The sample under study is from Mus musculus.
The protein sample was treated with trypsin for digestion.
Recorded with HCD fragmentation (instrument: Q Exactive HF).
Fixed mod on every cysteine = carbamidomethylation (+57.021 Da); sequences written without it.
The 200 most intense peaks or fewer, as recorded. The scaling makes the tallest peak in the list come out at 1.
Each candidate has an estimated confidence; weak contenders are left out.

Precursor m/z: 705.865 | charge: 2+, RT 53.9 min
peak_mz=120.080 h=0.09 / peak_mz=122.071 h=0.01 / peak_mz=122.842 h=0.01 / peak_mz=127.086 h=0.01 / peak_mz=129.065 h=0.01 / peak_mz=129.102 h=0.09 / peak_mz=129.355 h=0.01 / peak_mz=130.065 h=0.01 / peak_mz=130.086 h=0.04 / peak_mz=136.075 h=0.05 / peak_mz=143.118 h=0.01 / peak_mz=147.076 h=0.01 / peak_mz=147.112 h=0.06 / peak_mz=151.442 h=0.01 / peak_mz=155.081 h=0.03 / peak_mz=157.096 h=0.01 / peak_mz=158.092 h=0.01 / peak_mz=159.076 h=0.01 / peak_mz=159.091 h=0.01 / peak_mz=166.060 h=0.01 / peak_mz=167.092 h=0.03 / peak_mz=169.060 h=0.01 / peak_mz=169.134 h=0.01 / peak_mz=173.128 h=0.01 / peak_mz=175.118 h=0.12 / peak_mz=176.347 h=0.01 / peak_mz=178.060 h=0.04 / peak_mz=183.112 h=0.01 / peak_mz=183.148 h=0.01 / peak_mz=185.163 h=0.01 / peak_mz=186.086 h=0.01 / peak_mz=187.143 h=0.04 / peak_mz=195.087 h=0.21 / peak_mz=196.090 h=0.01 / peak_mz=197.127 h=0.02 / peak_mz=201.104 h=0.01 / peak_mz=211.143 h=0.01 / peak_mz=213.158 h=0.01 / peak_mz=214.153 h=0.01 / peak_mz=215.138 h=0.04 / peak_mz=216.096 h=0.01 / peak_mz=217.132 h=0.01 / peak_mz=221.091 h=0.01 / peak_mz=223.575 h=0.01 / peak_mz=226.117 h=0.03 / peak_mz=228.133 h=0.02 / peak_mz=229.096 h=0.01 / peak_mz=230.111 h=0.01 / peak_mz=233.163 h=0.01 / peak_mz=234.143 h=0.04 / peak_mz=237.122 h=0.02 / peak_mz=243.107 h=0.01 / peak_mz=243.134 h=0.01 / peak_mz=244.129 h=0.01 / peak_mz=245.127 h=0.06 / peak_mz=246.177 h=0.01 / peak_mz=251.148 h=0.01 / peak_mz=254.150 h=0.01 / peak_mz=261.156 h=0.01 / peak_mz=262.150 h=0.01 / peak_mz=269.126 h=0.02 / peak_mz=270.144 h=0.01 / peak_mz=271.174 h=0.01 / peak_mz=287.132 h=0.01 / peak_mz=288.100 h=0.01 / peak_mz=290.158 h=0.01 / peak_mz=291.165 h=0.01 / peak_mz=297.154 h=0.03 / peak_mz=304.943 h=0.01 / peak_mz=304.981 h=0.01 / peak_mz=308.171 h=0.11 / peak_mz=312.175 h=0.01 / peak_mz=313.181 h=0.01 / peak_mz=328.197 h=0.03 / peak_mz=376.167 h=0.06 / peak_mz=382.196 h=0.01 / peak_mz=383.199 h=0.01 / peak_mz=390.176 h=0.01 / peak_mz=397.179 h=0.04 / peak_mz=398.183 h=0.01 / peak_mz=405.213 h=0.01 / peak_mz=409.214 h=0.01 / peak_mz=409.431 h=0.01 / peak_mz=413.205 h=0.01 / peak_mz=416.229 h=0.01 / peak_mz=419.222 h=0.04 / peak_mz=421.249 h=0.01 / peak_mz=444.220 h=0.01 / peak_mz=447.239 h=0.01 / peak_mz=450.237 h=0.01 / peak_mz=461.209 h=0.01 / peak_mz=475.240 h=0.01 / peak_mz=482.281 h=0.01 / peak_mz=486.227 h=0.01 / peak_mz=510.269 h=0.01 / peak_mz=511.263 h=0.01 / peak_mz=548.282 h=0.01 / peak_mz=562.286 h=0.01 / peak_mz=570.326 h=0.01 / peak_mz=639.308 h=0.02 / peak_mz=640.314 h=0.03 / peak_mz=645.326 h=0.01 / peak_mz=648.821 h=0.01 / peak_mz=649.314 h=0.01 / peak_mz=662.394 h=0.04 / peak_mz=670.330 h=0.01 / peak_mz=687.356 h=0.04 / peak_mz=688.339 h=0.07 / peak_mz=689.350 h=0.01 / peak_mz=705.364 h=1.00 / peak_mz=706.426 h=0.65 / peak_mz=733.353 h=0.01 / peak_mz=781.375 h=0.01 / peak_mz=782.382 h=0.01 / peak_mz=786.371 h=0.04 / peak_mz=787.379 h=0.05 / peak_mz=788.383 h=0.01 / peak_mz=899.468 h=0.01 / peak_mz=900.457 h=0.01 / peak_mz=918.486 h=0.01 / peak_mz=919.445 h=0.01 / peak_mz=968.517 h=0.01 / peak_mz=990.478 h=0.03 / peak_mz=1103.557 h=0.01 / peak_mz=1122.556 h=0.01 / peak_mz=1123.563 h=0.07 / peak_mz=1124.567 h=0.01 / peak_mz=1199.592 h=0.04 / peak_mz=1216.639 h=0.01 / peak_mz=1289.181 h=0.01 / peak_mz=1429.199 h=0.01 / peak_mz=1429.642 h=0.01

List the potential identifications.
GHLIAWANNMGVK, firm

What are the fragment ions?
b2 (195.09); b3 (308.17); y1-18 (129.10); y1 (147.11); y1-17 (130.09); y9 (990.48); a2 (167.09); y10 (1103.56); y5 (548.28); Imm-W (159.09); y7 (733.35); y8 (919.45); y4-18 (416.23); y11 (1216.64); b4 (421.25); b2 isotope (196.09); y2 (246.18); b3-18 (290.16)

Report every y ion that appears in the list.
y1, y2, y5, y7, y8, y9, y10 and y11.

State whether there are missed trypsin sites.
None present.

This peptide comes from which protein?
Vacuolar protein sorting-associated protein 41 homolog (Vps41, Q5KU39), residues 180 to 192.